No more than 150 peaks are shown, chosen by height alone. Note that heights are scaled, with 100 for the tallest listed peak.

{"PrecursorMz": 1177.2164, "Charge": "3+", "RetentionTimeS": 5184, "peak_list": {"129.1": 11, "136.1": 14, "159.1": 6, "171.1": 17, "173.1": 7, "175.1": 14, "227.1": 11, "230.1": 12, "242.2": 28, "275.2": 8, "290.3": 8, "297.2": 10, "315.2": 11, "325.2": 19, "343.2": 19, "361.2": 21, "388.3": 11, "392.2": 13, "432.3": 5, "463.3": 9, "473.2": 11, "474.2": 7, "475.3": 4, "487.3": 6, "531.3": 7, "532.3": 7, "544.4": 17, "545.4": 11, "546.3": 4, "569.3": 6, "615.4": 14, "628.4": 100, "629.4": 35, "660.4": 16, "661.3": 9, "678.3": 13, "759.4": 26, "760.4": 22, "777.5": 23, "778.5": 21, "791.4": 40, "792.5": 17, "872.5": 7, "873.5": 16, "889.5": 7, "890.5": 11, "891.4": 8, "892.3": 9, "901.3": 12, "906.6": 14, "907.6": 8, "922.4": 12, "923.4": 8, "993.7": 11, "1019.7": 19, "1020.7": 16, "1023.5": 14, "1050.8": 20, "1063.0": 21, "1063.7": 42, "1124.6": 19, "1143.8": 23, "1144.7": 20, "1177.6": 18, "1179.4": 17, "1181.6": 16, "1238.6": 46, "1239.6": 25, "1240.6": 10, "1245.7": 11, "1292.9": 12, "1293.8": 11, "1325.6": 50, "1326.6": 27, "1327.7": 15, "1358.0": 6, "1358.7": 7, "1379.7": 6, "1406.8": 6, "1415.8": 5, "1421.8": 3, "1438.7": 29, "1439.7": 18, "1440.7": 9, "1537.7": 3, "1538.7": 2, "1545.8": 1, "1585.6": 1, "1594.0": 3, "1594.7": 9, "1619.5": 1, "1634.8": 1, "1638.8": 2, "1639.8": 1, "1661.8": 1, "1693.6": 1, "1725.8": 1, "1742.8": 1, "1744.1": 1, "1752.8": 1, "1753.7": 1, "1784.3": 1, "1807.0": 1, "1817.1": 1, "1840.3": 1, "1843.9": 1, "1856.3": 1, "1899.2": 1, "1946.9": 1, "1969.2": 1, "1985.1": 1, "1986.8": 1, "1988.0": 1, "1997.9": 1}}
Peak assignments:
275.2 y(2) +KK
388.3 y(3) +L
487.3 y(4) +V
544.4 y(5) +G
615.4 y(6) +A
906.6 y(8) +QY
1019.7 y(9) +L
1292.9 y(12) +SSV
1379.7 y(13) +S
777.5 y(15)++ +SS
892.3 y(17)++ +N(deam)D
993.7 y(19)++ +SD
1415.8 y(26)++
171.1 b(2) +LG
242.2 b(3) +A
343.2 b(4) +T
569.3 b(6) +PE
129.1 y(1)-H2O
889.5 y(8)-NH3
1406.8 y(26)-H2O++
325.2 b(4)-H2O
922.4 b(17)-H2O++
1023.5 b(19)-H2O++
315.2 a(4)
136.1 imm Y
159.1 imm W
907.6 y(8) iso1
Sequence: LGATPEMDEDLAWDSDN(deam)DSSSSSVLQYAGVLKK
Chance of being right: 0.75
Lower-ranked matches: LGATPEMDEDLAWDSDNDSSSSSVLQYAGVLKK as its M+1 isotope, probability 0.10
A deamidated peptide is hard to tell from a heavier isotope of the unmodified one.

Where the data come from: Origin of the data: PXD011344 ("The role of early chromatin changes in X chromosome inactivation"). Origin (species): Mus musculus. Experimental condition: strain: TX1072 female embryonic stem cell line or derived clone; material: embryonic stem cell nuclear extract; extract: anti-FLAG immunoprecipitation, on-bead digest. The proteins underwent trypsin digestion. Instrument and fragmentation method: Orbitrap Fusion, HCD. Fragment m/z values are accurate only to about 0.5.